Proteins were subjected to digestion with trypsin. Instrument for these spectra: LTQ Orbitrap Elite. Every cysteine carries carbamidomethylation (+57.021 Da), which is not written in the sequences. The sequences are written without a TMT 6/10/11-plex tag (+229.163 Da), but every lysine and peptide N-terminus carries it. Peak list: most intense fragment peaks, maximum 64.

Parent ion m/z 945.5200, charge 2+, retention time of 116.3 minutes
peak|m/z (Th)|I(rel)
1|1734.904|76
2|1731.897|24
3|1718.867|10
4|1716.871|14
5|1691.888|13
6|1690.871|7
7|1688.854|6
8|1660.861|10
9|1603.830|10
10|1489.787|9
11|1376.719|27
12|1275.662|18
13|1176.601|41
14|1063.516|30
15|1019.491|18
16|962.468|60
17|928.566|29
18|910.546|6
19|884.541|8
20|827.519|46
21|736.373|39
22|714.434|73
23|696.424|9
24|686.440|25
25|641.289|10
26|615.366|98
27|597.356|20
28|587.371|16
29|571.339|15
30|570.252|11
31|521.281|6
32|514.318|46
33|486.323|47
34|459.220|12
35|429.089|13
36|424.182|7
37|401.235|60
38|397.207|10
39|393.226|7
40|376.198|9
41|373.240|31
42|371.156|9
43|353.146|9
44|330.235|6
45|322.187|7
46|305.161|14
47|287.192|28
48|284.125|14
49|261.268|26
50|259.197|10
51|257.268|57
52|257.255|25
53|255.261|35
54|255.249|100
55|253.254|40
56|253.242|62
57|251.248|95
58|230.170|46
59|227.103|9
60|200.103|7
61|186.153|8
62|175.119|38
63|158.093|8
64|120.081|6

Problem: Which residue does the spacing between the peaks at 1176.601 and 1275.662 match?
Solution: Peak-to-peak difference 99.061; matches valine (V), residue mass 99.068.

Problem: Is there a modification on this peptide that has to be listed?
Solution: No, nothing to report.

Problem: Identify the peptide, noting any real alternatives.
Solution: GNLTVITPEGSAQAFR
Certainty: secure

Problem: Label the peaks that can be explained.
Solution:
120.081  imm. F
158.093  y1-NH3
175.119  y1
200.103  int. AQ
227.103  int. PE
230.170  intact tag
259.197  a1
284.125  int. PEG
287.192  b1
305.161  y2-NH3
322.187  y2
371.156  int. PEGS
373.240  a2
376.198  y3-NH3
393.226  y3
401.235  b2
486.323  a3
514.318  b3
521.281  y4
570.252  int. PEGSAQ
587.371  a4
597.356  b4-H2O
615.366  b4
686.440  a5
696.424  b5-H2O
714.434  b5
736.373  y7
827.519  b6
928.566  b7
962.468  y9
1063.516  y10
1176.601  y11
1275.662  y12
1376.719  y13
1489.787  y14
1603.830  y15

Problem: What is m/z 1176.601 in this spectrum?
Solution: What appears at m/z 1176.601 is y11, namely the last 11 residues (ITPEGSAQAFR), charge 1+.